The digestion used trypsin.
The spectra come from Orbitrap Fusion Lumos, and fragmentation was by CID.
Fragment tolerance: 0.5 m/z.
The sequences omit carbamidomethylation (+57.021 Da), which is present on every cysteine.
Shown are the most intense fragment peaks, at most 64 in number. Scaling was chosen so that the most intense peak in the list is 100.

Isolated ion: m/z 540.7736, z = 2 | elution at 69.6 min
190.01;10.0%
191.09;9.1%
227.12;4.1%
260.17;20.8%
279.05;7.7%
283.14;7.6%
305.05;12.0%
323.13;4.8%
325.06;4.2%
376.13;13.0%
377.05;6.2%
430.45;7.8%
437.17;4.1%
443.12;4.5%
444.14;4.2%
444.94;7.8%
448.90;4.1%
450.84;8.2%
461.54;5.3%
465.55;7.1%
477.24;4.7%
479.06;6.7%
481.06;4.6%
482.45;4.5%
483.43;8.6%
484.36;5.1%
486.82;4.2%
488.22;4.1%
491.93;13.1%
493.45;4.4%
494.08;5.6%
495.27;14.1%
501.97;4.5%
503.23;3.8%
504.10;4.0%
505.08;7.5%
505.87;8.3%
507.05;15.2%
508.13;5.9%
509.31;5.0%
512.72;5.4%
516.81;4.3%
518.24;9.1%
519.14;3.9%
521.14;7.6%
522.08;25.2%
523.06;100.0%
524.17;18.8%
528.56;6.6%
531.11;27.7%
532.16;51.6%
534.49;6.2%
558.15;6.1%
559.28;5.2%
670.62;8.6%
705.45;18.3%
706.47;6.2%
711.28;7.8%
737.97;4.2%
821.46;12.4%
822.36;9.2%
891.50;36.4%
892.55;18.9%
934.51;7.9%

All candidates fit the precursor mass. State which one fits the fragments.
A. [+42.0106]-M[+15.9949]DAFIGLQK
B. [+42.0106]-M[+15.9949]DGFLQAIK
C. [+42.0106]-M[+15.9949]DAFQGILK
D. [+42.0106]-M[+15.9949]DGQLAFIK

C - [+42.0106]-M[+15.9949]DAFQGILK.

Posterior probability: 99%
Matched peaks: [(523.06, "b4"), (532.16, "parent-H2O²⁺"), (891.50, "y8"), (260.17, "y2"), (892.55, "y8 iso1"), (524.17, "b4 iso1"), (705.45, "y6"), (376.13, "b3"), (821.46, "b7"), (305.05, "b2"), (190.01, "b1"), (934.51, "b8"), (430.45, "y4"), (505.08, "b4-H2O"), (706.47, "y6 iso1")]